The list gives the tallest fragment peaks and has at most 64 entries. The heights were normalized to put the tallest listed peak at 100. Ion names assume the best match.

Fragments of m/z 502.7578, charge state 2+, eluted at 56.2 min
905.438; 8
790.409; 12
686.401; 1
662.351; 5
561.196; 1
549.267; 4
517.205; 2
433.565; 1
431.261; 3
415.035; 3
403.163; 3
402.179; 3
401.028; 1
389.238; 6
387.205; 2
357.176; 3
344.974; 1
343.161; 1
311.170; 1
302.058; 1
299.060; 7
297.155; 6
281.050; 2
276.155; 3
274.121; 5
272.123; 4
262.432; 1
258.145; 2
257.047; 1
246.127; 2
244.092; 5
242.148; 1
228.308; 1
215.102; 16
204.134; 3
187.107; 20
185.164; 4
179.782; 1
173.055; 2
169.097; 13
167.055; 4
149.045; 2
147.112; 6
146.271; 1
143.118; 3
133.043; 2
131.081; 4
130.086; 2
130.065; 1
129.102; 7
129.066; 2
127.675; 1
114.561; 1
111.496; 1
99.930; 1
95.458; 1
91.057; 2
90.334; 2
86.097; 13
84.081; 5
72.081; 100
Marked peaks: 147.112 (y1), 276.155 (y2), 389.238 (y3), 549.267 (y4), 662.351 (y5), 790.409 (y7), 905.438 (y8), 215.102 (b2), 272.123 (b3), 343.161 (b4), 129.102 (y1-H2O), 130.086 (y1-NH3), 258.145 (y2-H2O), 187.107 (a2), 129.066 (internal GA), 173.055 (internal DG), 242.148 (internal GAL), 244.092 (internal DGA), 246.127 (internal LC(+57.02)-CO), 274.121 (internal LC(+57.02)), 357.176 (internal DGAL), 387.205 (internal LC(+57.02)L), 402.179 (internal GALC(+57.02)), 403.163 (internal C(+57.02)LE), 72.081 (imm. V), 84.081 (imm. K-NH3), 86.097 (imm. L/I), 133.043 (imm. C(cam))
Best candidate: VDGALC(+57.02)LEK (prob. 0.99)
Molecular formula: C42H73N11O15S
Calculated mass: 1003.5008 Da
Share of listed intensity explained: 75%
Bonds covered: 8 of 8
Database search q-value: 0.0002
Organism: Rattus norvegicus

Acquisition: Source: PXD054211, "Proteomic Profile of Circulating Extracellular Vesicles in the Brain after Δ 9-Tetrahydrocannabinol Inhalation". Species of origin: Rattus norvegicus. The study asks whether inhaled delta-9-tetrahydrocannabinol (THC) changes the protein cargo of extracellular vesicles circulating in rat cerebrospinal fluid. Male and female rats received acute (single 1 h session) or chronic (14 days) aerosolized THC or vehicle; CSF from 3 rats of the same sex and treatment was pooled per sample and EVs were analysed by label-free proteomics. Enzyme: trypsin. Analysis was carried out on Q Exactive HF-X.